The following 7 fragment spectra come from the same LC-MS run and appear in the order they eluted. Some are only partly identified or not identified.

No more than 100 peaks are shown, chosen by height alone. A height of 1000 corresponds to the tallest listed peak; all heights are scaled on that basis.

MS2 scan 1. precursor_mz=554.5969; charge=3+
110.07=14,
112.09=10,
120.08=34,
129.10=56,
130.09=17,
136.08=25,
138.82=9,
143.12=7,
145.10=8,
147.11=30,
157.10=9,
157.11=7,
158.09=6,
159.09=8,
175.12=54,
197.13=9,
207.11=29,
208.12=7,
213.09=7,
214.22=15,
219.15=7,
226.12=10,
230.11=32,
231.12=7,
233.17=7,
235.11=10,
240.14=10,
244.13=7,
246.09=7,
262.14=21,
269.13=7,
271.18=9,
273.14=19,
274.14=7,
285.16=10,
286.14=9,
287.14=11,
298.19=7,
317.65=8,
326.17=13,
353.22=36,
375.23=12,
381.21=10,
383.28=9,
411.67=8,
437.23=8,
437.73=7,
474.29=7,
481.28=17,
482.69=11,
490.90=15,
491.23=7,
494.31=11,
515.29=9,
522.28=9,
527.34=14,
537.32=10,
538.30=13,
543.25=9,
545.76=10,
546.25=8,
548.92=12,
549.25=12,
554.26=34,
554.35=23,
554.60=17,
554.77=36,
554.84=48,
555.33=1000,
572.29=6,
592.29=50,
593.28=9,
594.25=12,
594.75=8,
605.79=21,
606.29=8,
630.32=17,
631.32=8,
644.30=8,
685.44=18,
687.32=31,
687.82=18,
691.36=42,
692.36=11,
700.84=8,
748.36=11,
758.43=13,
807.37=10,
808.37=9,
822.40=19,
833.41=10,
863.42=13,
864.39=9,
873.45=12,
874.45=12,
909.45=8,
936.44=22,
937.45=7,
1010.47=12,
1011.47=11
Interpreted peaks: 110.07 imm H; 120.08 imm F; 129.10 y(1)-H2O; 130.09 y(1)-NH3; 147.11 y(1); 240.14 b(2)-NH3; 244.13 y(2)-H2O; 262.14 y(2); 317.65 b(5)-NH3 2+; 326.17 b(5) 2+; 375.23 y(3); 474.29 y(4); 522.28 b(4); 554.26 parent 3+; 594.25 b(9) 2+; 594.75 b(9) 2+ iso1; 748.36 y(6); 1010.47 y(8); 1011.47 y(8) iso1
Assignment: KQQHEFDNC[Carbamidomethyl]VLDK at M+1
Estimated confidence: high, 99%

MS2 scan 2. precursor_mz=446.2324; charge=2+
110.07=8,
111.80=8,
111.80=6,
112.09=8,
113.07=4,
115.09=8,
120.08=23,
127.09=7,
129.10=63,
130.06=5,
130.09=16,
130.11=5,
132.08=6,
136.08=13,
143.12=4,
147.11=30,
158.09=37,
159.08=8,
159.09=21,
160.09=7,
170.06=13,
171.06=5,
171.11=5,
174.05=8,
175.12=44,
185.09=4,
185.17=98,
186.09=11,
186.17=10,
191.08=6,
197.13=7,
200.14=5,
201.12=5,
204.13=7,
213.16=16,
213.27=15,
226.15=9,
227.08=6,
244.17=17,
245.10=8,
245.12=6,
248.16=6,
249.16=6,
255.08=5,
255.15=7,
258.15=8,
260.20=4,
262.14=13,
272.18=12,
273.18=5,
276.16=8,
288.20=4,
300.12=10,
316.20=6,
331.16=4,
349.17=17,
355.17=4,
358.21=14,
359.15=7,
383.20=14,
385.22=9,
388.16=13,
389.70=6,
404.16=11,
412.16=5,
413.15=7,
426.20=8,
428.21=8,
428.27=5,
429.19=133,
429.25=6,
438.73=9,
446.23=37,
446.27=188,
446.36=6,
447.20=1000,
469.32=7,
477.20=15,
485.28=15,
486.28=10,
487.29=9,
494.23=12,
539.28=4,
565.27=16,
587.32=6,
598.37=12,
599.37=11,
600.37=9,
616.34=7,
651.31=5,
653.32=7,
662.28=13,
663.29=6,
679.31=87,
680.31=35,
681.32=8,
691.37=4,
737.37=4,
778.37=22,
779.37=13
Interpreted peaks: 129.10 y(1)-H2O; 130.09 y(1)-NH3; 130.11 y(1)-H2O iso1; 147.11 y(1); 159.09 imm W; 185.17 a(2); 186.17 a(2) iso1; 213.16 b(2); 258.15 y(2)-H2O; 276.16 y(2); 389.70 y(6) 2+; 404.16 NAW[Dioxidation] internal; 477.20 y(3)-NH3; 494.23 y(3); 565.27 y(4); 662.28 y(5)-NH3; 663.29 y(5)-NH3 iso1; 679.31 y(5); 680.31 y(5) iso1; 778.37 y(6); 779.37 y(6) iso1
Assignment: LVNAW[Dioxidation]EK
Estimated confidence: fairly high, 90%

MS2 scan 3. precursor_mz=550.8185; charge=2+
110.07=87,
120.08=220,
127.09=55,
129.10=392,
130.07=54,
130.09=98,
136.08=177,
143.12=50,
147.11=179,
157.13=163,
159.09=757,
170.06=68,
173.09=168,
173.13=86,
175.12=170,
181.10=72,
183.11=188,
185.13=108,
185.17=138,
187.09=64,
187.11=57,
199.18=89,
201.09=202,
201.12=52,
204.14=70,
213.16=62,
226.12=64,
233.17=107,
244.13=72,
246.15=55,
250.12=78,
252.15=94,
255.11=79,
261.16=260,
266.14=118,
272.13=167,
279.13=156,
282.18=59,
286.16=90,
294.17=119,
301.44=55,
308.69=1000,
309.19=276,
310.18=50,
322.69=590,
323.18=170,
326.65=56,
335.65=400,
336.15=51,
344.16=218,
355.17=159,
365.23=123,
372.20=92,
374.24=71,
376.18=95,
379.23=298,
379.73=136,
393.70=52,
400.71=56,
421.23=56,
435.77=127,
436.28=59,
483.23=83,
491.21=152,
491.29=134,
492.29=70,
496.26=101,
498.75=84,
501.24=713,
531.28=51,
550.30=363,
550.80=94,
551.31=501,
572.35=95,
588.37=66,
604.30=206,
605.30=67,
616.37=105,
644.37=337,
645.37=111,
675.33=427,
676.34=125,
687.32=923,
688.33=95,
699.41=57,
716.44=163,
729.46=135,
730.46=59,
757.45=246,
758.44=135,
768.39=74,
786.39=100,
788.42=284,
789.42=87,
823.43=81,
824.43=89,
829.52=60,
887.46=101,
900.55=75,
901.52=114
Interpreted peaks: 129.10 y(1)-H2O; 130.09 y(1)-NH3; 147.11 y(1); 173.09 a(2); 187.11 y(2)-NH3; 201.09 b(2); 204.14 y(2); 244.13 a(3); 272.13 b(3); 374.24 y(4); 588.37 y(6); 699.41 y(7)-NH3; 716.44 y(7); 829.52 y(8); 900.55 y(9)
Assignment: AEAIQTIAVGK
Estimated confidence: fairly high, 90%
Peptide ends: one end was not made by the enzyme

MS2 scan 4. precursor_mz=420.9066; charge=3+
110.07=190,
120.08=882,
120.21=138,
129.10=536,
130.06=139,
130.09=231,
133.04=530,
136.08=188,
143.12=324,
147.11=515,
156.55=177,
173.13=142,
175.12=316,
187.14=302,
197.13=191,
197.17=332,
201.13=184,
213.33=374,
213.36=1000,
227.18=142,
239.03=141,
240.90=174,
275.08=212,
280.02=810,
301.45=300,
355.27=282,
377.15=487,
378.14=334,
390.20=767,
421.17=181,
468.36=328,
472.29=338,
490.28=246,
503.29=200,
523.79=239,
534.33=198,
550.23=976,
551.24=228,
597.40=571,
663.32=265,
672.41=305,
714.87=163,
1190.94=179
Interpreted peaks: 129.10 y(1)-H2O; 130.09 y(1)-NH3; 133.04 imm C(cam); 147.11 y(1); 275.08 C[Carbamidomethyl]GG internal; 355.27 b(3); 390.20 y(4); 468.36 b(4); 550.23 y(5); 551.24 y(5) iso1; 597.40 b(5); 663.32 y(6)
Assignment: KILLELC[Carbamidomethyl]GGEK at M+1
Estimated confidence: high, 99%

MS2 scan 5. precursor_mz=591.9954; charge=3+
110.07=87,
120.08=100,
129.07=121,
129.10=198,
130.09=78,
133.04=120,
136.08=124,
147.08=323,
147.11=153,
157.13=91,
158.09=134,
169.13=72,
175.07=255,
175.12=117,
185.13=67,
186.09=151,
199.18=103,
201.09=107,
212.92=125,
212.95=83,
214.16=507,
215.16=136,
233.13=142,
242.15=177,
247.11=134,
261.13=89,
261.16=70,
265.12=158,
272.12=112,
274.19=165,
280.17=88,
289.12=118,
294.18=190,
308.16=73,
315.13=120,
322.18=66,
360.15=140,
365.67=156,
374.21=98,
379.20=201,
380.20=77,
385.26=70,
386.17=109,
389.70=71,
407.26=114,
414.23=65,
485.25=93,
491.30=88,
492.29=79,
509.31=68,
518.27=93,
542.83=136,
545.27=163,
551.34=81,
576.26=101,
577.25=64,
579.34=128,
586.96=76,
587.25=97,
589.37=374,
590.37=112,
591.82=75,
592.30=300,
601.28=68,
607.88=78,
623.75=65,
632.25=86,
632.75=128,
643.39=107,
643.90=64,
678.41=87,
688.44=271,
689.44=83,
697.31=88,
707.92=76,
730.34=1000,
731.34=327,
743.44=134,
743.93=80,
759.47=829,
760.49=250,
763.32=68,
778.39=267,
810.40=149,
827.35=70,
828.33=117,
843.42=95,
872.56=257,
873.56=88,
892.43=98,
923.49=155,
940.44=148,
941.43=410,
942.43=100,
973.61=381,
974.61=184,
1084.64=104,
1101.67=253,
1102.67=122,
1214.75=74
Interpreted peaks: 129.10 y(1)-H2O; 130.09 y(1)-NH3; 147.08 a(2); 147.11 y(1); 175.07 b(2); 272.12 AEA internal; 289.12 b(3); 315.13 NAE internal; 360.15 b(4); 386.17 NAEA internal; 414.23 AIQT internal; 542.83 y(10)-NH3 2+; 551.34 y(10) 2+; 589.37 y(5); 590.37 y(5) iso1; 607.88 y(11) 2+; 643.39 y(12) 2+; 643.90 y(12) 2+ iso1; 688.44 y(6); 689.44 y(6) iso1; 707.92 y(13) 2+; 743.44 y(14) 2+; 759.47 y(7); 872.56 y(8); 873.56 y(8) iso1; 973.61 y(9); 974.61 y(9) iso1; 1084.64 y(10)-NH3; 1101.67 y(10); 1102.67 y(10) iso1; 1214.75 y(11)
Assignment: SSNAEAIQTIAVGK[Carbamidomethyl]SIK
Estimated confidence: medium, 75%

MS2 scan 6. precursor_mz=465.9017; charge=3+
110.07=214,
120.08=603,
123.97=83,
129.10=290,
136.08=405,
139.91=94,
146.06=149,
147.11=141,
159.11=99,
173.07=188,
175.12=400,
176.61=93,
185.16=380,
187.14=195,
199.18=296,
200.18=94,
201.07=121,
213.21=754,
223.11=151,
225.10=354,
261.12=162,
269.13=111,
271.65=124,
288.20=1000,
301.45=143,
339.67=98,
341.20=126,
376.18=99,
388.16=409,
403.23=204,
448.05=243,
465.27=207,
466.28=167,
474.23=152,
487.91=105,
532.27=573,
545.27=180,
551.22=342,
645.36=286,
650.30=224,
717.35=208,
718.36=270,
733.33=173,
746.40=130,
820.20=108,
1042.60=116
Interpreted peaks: 110.07 imm H; 136.08 imm Y; 175.12 y(1); 225.10 b(2); 288.20 y(2); 388.16 b(3); 403.23 y(3); 532.27 y(4); 551.22 b(4); 645.36 y(5); 650.30 b(5); 733.33 b(6)-H2O; 746.40 y(6)
Assignment: SHYYVTIEDLR
Estimated confidence: high, 99%
Peptide ends: one end was not made by the enzyme

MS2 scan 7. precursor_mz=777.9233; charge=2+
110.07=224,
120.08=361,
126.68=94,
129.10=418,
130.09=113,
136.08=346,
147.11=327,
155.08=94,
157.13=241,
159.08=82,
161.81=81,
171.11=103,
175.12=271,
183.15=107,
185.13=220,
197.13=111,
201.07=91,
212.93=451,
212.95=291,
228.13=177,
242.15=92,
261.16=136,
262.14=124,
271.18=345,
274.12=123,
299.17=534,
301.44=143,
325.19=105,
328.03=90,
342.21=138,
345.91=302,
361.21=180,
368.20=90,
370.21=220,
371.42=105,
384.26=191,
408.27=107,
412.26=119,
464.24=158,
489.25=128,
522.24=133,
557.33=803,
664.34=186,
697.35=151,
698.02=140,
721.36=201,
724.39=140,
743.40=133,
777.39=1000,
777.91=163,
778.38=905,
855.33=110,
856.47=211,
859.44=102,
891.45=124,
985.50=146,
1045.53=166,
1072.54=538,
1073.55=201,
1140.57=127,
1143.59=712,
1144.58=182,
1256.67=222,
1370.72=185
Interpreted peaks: 129.10 y(1)-H2O; 130.09 y(1)-NH3; 147.11 y(1); 157.13 a(2); 185.13 b(2); 228.13 GGL internal; 242.15 b(3); 262.14 y(2); 271.18 a(4); 299.17 b(4); 361.21 y(3); 384.26 a(5); 412.26 b(5); 557.33 y(5); 743.40 y(6); 856.47 y(7); 985.50 y(8); 1072.54 y(9); 1073.55 y(9) iso1; 1143.59 y(10); 1256.67 y(11); 1370.72 y(13)
Assignment: IAGGLASELE[Carbamidomethyl]PVVDK
Estimated confidence: fairly high, 90%

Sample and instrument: The analysed material came from Danio rerio. Conditions of this sample: material: gastrointestinal tract. Digestion: trypsin. The instrument in this experiment was Q Exactive HF; ions were fragmented by HCD.